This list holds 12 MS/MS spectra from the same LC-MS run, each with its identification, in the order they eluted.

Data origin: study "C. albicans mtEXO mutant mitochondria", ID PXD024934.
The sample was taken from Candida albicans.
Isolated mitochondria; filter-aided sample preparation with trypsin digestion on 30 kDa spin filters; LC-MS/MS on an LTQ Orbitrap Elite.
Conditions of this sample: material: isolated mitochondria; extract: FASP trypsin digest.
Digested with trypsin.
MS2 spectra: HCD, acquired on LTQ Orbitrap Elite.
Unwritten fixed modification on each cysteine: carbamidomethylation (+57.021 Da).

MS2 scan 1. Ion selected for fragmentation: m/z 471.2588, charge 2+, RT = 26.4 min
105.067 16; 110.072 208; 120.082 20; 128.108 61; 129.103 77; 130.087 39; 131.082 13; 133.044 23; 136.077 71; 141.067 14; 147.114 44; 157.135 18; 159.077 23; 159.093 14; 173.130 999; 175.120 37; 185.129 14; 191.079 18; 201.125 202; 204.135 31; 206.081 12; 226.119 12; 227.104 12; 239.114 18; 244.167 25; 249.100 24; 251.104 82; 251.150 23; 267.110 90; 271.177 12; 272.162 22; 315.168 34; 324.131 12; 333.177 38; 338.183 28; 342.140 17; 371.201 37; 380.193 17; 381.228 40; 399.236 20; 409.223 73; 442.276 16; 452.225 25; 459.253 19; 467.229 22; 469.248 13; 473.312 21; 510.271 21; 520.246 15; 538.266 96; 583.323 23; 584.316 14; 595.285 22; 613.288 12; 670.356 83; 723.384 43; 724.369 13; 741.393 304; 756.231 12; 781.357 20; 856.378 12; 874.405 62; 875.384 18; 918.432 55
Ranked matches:
  SIASIHEGK (confidence 99%)
Taxon: Candida albicans
Assigned peaks: 147.114 is y1 +K, 204.135 is y2 +G, 333.177 is y3 +E, 583.323 is y5 +IH, 670.356 is y6 +S, 741.393 is y7 +A, 371.201 is y7 2+, 201.125 is b2 +SI, 272.162 is b3 +A, 129.103 is y1-H2O, 130.087 is y1-NH3, 315.168 is y3-H2O, 452.225 is y4-H2O, 723.384 is y7-H2O, 724.369 is y7-NH3, 173.130 is a2, 244.167 is a3, 131.082 is int(AS-CO), 141.067 is int(AS-H2O), 157.135 is int(IA-CO), 159.077 is int(AS), 185.129 is int(IA), 239.114 is int(HE-CO), 249.100 is int(HE-H2O), 251.150 is int(IH), 267.110 is int(HE), 324.131 is int(HEG), 338.183 is int(SIH), 380.193 is int(IHE), 409.223 is int(ASIH), 467.229 is int(SIHE), 110.072 is Imm-H

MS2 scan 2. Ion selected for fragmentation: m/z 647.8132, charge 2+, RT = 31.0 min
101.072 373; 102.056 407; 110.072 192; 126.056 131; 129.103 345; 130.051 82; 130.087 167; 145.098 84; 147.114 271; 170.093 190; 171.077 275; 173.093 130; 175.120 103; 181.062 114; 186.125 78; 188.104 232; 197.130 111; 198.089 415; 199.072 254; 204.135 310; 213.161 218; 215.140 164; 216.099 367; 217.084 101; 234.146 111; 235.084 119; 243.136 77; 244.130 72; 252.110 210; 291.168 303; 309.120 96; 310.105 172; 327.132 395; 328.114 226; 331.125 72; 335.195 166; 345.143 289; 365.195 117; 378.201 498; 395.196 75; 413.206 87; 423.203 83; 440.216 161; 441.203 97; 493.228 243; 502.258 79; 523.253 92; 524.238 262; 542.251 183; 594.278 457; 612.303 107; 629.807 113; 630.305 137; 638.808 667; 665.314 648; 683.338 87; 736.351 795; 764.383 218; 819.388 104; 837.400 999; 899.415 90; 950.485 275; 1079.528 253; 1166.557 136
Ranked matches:
  QSELTAATDSSGK (confidence 99%)
Taxon: Candida albicans
Assigned peaks: 147.114 is y1 +K, 204.135 is y2 +G, 291.168 is y3 +S, 378.201 is y4 +S, 493.228 is y5 +D, 594.278 is y6 +T, 665.314 is y7 +A, 736.351 is y8 +A, 837.400 is y9 +T, 950.485 is y10 +L, 1079.528 is y11 +E, 1166.557 is y12 +S, 216.099 is b2 +QS, 345.143 is b3 +E, 129.103 is y1-H2O, 130.087 is y1-NH3, 186.125 is y2-H2O, 819.388 is y9-H2O, 198.089 is b2-H2O, 199.072 is b2-NH3, 327.132 is b3-H2O, 328.114 is b3-NH3, 440.216 is b4-H2O, 441.203 is b4-NH3, 542.251 is b5-NH3, 612.303 is b6-H2O, 683.338 is b7-H2O, 899.415 is b9-H2O, 101.072 is a1, 188.104 is a2, 638.808 is p-H2O 2+, 145.098 is int(TA-CO), 173.093 is int(TA), 197.130 is int(LT-H2O), 215.140 is int(LT), 217.084 is int(SE), 243.136 is int(EL), 244.130 is int(TAA), 102.056 is Imm-E
Probably mixed in: NHLHQTNTNISDQVTSK [z=3] - 234.146 is y2, 252.110 is b2, 335.195 is y3, 365.195 is b3, 502.258 is b4, 764.383 is y7

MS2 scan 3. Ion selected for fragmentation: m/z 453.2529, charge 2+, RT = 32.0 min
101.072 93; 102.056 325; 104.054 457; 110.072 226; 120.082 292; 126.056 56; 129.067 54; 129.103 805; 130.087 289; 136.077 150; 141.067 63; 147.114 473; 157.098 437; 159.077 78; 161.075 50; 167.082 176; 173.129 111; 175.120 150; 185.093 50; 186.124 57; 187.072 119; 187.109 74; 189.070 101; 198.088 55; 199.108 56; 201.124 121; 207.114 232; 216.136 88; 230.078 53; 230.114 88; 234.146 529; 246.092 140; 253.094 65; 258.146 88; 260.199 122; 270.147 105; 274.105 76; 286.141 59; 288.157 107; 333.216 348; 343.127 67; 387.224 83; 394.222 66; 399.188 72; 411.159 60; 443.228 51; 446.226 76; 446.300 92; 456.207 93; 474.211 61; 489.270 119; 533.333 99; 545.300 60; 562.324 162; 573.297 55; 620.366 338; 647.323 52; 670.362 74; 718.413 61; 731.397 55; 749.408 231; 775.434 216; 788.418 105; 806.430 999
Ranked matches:
  VGESSLVSK (confidence 99%)
Taxon: Candida albicans
Assigned peaks: 147.114 is y1 +K, 234.146 is y2 +S, 333.216 is y3 +V, 446.300 is y4 +L, 533.333 is y5 +S, 620.366 is y6 +S, 749.408 is y7 +E, 806.430 is y8 +G, 157.098 is b2 +VG, 286.141 is b3 +E, 130.087 is y1-NH3, 216.136 is y2-H2O, 731.397 is y7-H2O, 788.418 is y8-H2O, 129.103 is a2, 258.146 is a3, 159.077 is int(GE-CO), 173.129 is int(SL-CO), 187.072 is int(GE), 187.109 is int(VS), 201.124 is int(SL), 270.147 is int(SSL-H2O), 274.105 is int(GES), 288.157 is int(SSL), 387.224 is int(SSLV), 102.056 is Imm-E

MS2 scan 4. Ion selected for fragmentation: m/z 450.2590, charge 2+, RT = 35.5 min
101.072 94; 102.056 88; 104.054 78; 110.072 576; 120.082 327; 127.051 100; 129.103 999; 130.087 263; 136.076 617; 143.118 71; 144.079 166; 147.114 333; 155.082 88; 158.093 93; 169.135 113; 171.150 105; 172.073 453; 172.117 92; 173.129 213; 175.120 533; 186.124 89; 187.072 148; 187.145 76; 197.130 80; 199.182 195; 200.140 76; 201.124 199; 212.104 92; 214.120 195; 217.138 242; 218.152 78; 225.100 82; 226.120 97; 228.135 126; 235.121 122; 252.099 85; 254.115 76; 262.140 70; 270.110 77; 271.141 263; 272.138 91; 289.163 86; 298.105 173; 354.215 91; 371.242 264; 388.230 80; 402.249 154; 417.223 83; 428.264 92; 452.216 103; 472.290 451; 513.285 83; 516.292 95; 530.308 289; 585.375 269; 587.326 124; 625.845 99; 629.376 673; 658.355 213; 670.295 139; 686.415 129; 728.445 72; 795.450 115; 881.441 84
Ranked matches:
  NGVVQLNR (confidence 99%)
Taxon: Candida albicans
Assigned peaks: 175.120 is y1 +R, 289.163 is y2 +N, 402.249 is y3 +L, 530.308 is y4 +Q, 629.376 is y5 +V, 728.445 is y6 +V, 172.073 is b2 +NG, 271.141 is b3 +V, 158.093 is y1-NH3, 272.138 is y2-NH3, 513.285 is y4-NH3, 254.115 is b3-NH3, 144.079 is a2, 101.072 is Imm-Q

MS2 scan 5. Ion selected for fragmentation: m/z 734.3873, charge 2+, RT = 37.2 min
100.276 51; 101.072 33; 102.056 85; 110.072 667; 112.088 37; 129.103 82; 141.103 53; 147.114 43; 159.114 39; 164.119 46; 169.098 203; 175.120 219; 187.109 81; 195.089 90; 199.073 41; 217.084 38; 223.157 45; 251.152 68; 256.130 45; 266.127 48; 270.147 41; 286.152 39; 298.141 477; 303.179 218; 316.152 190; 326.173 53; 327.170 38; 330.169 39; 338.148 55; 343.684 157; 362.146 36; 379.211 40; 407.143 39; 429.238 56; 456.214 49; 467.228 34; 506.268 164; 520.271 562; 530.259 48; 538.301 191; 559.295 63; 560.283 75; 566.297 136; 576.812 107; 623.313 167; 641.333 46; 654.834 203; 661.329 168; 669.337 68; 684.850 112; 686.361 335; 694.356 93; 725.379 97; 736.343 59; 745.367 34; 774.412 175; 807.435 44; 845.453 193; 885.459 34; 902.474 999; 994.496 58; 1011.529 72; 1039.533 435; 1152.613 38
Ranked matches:
  VSELHGALTQEQR (confidence 99%)
Taxon: Candida albicans
Assigned peaks: 175.120 is y1 +R, 303.179 is y2 +Q, 560.283 is y4 +QE, 661.329 is y5 +T, 774.412 is y6 +L, 845.453 is y7 +A, 902.474 is y8 +G, 1039.533 is y9 +H, 520.271 is y9 2+, 1152.613 is y10 +L, 576.812 is y10 2+, 641.333 is y11 2+ +E, 684.850 is y12 2+ +S, 187.109 is b2 +VS, 316.152 is b3 +E, 429.238 is b4 +L, 566.297 is b5 +H, 623.313 is b6 +G, 694.356 is b7 +A, 807.435 is b8 +L, 286.152 is y2-NH3, 169.098 is b2-H2O, 298.141 is b3-H2O, 159.114 is a2, 538.301 is a5, 725.379 is p-H2O 2+, 195.089 is int(HG), 199.073 is int(SE-H2O), 217.084 is int(SE), 223.157 is int(LH-CO), 251.152 is int(LH), 266.127 is int(HGA), 330.169 is int(SEL), 379.211 is int(LHGA), 467.228 is int(SELH), 101.072 is Imm-Q, 102.056 is Imm-E, 110.072 is Imm-H, 112.088 is Imm-R-NH3

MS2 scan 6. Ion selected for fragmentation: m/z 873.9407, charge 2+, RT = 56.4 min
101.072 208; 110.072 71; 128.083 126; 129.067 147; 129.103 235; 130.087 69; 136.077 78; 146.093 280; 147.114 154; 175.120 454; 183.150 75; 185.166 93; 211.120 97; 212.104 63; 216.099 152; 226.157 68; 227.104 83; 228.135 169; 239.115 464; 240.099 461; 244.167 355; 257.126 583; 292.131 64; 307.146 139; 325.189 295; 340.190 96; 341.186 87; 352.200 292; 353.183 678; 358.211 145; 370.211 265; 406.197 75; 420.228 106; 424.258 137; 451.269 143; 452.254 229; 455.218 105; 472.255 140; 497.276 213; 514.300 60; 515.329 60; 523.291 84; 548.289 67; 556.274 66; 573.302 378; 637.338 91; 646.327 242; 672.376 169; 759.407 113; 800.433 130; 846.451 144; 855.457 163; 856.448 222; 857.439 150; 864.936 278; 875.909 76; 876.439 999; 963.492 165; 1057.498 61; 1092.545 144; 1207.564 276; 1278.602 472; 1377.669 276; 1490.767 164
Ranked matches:
  QQIVADEYQVTNNPK (confidence 99%)
Taxon: Candida albicans
Assigned peaks: 147.114 is y1 +K, 244.167 is y2 +P, 358.211 is y3 +N, 472.255 is y4 +N, 573.302 is y5 +T, 672.376 is y6 +V, 800.433 is y7 +Q, 963.492 is y8 +Y, 1092.545 is y9 +E, 1207.564 is y10 +D, 1278.602 is y11 +A, 1377.669 is y12 +V, 1490.767 is y13 +I, 257.126 is b2 +QQ, 370.211 is b3 +I, 129.103 is y1-H2O, 130.087 is y1-NH3, 226.157 is y2-H2O, 341.186 is y3-NH3, 556.274 is y5-NH3, 239.115 is b2-H2O, 240.099 is b2-NH3, 352.200 is b3-H2O, 353.183 is b3-NH3, 451.269 is b4-H2O, 452.254 is b4-NH3, 523.291 is b5-NH3, 637.338 is b6-H2O, 1057.498 is b9-H2O, 101.072 is a1, 864.936 is p-H2O 2+, 212.104 is int(NP), 216.099 is int(TN), 228.135 is int(QV), 292.131 is int(YQ), 136.077 is Imm-Y

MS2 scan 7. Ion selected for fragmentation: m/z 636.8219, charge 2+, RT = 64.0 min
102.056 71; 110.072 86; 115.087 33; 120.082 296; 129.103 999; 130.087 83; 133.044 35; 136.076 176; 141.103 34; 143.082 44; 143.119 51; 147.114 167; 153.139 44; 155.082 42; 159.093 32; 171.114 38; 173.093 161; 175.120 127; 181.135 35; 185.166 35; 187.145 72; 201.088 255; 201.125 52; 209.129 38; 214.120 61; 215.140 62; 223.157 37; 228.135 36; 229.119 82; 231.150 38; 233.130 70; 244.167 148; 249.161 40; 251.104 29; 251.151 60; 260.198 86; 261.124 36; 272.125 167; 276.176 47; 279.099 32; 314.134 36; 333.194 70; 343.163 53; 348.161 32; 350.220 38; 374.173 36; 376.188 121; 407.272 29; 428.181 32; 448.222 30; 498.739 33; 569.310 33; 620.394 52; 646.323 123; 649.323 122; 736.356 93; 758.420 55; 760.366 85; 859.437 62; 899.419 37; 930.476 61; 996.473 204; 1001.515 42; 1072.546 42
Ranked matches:
  AEAAAVNPTDWK (confidence 90%)
Taxon: Candida albicans
Assigned peaks: 147.114 is y1 +K, 333.194 is y2 +W, 448.222 is y3 +D, 646.323 is y5 +PT, 760.366 is y6 +N, 859.437 is y7 +V, 930.476 is y8 +A, 1001.515 is y9 +A, 1072.546 is y10 +A, 201.088 is b2 +AE, 272.125 is b3 +A, 343.163 is b4 +A, 129.103 is y1-H2O, 130.087 is y1-NH3, 173.093 is a2, 214.120 is int(AAA), 314.134 is int(PTD), 428.181 is int(NPTD), 102.056 is Imm-E, 159.093 is Imm-W

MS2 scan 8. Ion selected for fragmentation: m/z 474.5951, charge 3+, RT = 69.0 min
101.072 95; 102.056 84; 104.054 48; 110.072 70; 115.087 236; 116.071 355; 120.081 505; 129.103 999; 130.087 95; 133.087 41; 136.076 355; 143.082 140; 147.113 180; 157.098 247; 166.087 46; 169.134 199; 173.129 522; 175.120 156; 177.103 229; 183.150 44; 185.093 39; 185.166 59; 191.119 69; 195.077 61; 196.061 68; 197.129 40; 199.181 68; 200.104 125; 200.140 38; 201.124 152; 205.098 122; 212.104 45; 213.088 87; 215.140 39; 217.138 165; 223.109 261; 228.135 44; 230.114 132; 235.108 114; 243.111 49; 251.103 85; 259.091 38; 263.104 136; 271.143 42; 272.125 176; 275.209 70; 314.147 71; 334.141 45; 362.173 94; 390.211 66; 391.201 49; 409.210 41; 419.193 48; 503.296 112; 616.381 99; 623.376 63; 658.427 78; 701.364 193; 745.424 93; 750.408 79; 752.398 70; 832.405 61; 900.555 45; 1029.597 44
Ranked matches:
  AASYEEIAQAIKK (confidence 99%)
Taxon: Candida albicans
Assigned peaks: 147.113 is y1 +K, 275.209 is y2 +K, 658.427 is y6, 900.555 is y8 +EI, 1029.597 is y9 +E, 143.082 is b2 +AA, 230.114 is b3 +S, 129.103 is y1-H2O, 130.087 is y1-NH3, 212.104 is b3-H2O, 115.087 is a2, 101.072 is Imm-Q, 102.056 is Imm-E, 136.076 is Imm-Y

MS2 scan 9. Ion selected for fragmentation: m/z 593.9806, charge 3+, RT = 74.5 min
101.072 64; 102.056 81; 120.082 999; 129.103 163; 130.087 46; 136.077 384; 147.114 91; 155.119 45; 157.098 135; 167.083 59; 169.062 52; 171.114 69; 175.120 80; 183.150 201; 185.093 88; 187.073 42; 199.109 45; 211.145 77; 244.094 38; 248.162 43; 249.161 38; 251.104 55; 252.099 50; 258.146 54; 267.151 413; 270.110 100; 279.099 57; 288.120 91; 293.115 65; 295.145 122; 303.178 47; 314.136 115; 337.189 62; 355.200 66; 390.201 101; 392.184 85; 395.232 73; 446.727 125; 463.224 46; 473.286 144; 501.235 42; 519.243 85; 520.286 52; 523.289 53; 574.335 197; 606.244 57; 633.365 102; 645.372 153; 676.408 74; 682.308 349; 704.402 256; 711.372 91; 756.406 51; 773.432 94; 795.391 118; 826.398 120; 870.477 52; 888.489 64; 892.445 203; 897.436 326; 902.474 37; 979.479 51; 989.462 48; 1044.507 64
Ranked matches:
  KLDYLAPSPIYENEK (confidence 99%)
Taxon: Candida albicans
Assigned peaks: 147.114 is y1 +K, 390.201 is y3 +NE, 519.243 is y4 +E, 682.308 is y5 +Y, 795.391 is y6 +I, 892.445 is y7 +P, 446.727 is y7 2+, 979.479 is y8 +S, 633.365 is b5, 704.402 is b6 +A, 888.489 is b8 +PS, 129.103 is y1-H2O, 130.087 is y1-NH3, 258.146 is y2-H2O, 501.235 is y4-H2O, 870.477 is b8-H2O, 676.408 is a6, 392.184 is int(LDY), 395.232 is int(PSPI), 463.224 is int(DYLA), 102.056 is Imm-E, 136.077 is Imm-Y
Probably mixed in: EGTIPTDYEQATGLQR [z=3] - 175.120 is y1, 187.073 is b2, 288.120 is b3, 303.178 is y2, 473.286 is y4, 574.335 is y5, 645.372 is y6, 773.432 is y7, 902.474 is y8

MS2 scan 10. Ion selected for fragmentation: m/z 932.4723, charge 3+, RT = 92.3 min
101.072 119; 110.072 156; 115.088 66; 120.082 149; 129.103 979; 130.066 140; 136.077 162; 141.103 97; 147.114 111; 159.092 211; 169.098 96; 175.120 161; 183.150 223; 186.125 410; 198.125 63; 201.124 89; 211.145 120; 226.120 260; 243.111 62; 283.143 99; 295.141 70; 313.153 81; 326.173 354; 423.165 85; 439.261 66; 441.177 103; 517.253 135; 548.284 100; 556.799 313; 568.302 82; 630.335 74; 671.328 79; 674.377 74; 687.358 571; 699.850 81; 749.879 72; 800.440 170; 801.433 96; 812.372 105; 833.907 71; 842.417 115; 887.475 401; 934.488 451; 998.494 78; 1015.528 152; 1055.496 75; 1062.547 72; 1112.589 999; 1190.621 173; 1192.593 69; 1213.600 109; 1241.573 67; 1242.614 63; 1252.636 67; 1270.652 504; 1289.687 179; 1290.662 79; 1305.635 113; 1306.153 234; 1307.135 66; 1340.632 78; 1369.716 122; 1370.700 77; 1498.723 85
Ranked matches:
  GKPLDLEEDKDWVGTPQSIGINNNR (confidence 90%)
Taxon: Candida albicans
Assigned peaks: 175.120 is y1 +R, 517.253 is y4 +NNN, 630.335 is y5 +I, 687.358 is y6 +G, 800.440 is y7 +I, 887.475 is y8 +S, 1015.528 is y9 +Q, 1112.589 is y10 +P, 556.799 is y10 2+, 1270.652 is y12 +GT, 1369.716 is y13 +V, 1305.635 is y23 2+, 186.125 is b2 +GK, 842.417 is b15 2+, 998.494 is b18 2+ +PQS, 548.284 is y10-NH3 2+, 1252.636 is y12-H2O, 169.098 is b2-NH3, 833.907 is b15-NH3 2+, 183.150 is int(PL-CO), 198.125 is int(PQ-CO), 201.124 is int(SI), 211.145 is int(PL), 226.120 is int(PQ), 295.141 is int(PQS-H2O), 313.153 is int(PQS), 326.173 is int(PLD), 439.261 is int(PLDL), 568.302 is int(PLDLE), 101.072 is Imm-Q, 159.092 is Imm-W

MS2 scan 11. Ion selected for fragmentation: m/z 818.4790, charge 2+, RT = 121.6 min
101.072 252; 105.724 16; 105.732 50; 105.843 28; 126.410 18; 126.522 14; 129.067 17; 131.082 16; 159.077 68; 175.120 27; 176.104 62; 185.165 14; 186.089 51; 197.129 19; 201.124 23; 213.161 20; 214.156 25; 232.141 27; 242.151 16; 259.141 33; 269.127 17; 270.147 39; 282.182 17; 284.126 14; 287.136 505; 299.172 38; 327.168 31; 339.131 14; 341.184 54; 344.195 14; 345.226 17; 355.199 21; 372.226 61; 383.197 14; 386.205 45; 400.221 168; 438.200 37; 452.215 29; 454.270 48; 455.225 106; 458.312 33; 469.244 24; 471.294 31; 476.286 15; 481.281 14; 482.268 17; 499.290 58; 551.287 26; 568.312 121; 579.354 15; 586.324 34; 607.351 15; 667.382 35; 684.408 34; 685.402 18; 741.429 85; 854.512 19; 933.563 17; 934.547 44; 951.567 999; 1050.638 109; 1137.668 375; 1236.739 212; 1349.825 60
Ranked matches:
  TGQIVSVPIGPELLGR (confidence 99%)
Taxon: Candida albicans
Assigned peaks: 175.120 is y1 +R, 232.141 is y2 +G, 345.226 is y3 +L, 458.312 is y4 +L, 684.408 is y6 +PE, 741.429 is y7 +G, 854.512 is y8 +I, 951.567 is y9 +P, 476.286 is y9 2+, 1050.638 is y10 +V, 1137.668 is y11 +S, 1236.739 is y12 +V, 1349.825 is y13 +I, 159.077 is b2 +TG, 287.136 is b3 +Q, 400.221 is b4 +I, 499.290 is b5 +V, 586.324 is b6 +S, 933.563 is y9-H2O, 269.127 is b3-H2O, 383.197 is b4-NH3, 481.281 is b5-H2O, 482.268 is b5-NH3, 568.312 is b6-H2O, 667.382 is b7-H2O, 934.547 is b10-H2O, 131.082 is a2, 259.141 is a3, 372.226 is a4, 471.294 is a5, 185.165 is int(IV-CO), 186.089 is int(GQ), 197.129 is int(VP), 213.161 is int(IV), 214.156 is int(QI-CO), 242.151 is int(QI), 284.126 is int(GPE), 299.172 is int(GQI), 607.351 is int(PIGPEL), 101.072 is Imm-Q

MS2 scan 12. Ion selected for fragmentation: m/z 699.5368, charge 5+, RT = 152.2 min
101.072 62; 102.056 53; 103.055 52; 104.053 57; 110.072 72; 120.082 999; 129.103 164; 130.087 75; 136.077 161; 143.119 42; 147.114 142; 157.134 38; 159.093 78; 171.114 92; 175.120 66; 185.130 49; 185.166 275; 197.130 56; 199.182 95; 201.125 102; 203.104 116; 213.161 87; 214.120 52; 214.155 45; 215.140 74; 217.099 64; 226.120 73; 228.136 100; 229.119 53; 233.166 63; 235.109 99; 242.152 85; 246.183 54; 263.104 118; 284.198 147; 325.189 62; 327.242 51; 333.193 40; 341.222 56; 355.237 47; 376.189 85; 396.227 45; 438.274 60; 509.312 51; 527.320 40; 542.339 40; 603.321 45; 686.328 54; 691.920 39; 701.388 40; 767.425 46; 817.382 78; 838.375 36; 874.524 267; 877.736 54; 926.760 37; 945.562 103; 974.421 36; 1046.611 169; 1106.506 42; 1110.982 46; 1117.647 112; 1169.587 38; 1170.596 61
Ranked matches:
  FDIVQLFTEEEFKHWMLGHDENSDSNVVK (confidence 90%)
Taxon: Candida albicans
Assigned peaks: 147.114 is y1 +K, 246.183 is y2 +V, 1106.506 is y10, 877.736 is y22 3+, 926.760 is y23 3+ +F, 263.104 is b2 +FD, 376.189 is b3 +I, 603.321 is b5 +VQ, 129.103 is y1-H2O, 130.087 is y1-NH3, 327.242 is y3-H2O, 235.109 is a2, 341.222 is int(IVQ), 101.072 is Imm-Q, 102.056 is Imm-E, 104.053 is Imm-M, 110.072 is Imm-H, 120.082 is Imm-F, 159.093 is Imm-W